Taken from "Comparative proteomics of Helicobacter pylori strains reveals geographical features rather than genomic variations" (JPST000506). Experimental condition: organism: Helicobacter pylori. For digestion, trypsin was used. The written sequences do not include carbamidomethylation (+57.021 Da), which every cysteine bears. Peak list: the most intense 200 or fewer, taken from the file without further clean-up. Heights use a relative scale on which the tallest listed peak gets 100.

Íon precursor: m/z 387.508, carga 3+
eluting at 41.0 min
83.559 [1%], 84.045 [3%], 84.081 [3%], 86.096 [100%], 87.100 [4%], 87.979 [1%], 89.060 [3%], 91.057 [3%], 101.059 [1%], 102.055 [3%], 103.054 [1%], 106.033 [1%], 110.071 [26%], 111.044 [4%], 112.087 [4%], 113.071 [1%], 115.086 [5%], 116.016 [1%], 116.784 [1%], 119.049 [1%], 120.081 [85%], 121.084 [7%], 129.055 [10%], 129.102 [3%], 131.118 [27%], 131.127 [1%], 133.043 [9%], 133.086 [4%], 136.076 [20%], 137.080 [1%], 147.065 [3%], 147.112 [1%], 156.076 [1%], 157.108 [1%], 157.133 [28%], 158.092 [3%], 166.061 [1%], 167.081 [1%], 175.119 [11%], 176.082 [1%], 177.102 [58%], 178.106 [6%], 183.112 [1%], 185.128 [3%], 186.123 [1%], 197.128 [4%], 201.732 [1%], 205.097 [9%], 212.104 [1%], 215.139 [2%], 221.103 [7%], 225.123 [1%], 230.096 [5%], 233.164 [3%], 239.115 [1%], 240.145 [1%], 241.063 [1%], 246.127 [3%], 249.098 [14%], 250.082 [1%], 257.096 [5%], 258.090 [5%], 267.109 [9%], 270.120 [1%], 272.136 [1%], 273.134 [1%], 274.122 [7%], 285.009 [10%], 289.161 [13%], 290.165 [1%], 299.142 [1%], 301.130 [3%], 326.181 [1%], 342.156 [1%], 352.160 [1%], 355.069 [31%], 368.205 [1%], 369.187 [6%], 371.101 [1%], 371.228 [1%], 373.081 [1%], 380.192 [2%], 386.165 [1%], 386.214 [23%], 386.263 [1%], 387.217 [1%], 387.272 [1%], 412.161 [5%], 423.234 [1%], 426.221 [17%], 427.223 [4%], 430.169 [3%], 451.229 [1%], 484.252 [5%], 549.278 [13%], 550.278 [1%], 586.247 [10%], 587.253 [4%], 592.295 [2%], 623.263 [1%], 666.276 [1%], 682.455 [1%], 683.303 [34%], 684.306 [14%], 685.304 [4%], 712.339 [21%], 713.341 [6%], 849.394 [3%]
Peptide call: GFLCPCHGGR
How sure: confident, 99%
Competing matches: none
Chemical formula: C48H73N17O13S2; Calculated mass: 1159.5015 Da; Intensity explained: 56%; Backbone bonds with an ion: 6 of 9; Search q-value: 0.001
Fragment annotation:
- 86.096: L/I immonium
- 120.081: F immonium
- 177.102: a_2+
- 683.303: y_6+
- 110.071: H immonium
- 426.221: y_4+
- 684.306: y_6+ isotope
- 289.161: y_3+
- 175.119: y_1+
- 586.247: y_5+
- 133.043: C(cam) immonium
- 205.097: b_2+
- 121.084: F immonium isotope
- 274.122: internal LC
- 178.106: a_2+ isotope
- 258.090: internal CP
- 230.096: internal CP-CO
- 685.304: y_6+ 2nd isotope
- 587.253: y_5+ isotope
- 427.223: y_4+ isotope
- 87.100: L/I immonium isotope
- 112.087: R-NH3 immonium
- 158.092: y_1-NH3+
- 246.127: internal LC-CO
- 272.136: y_3-NH3+
- 342.156: y_6++
- 666.276: y_6-NH3+
- 157.108: y_1-H2O+
- 290.165: y_3+ isotope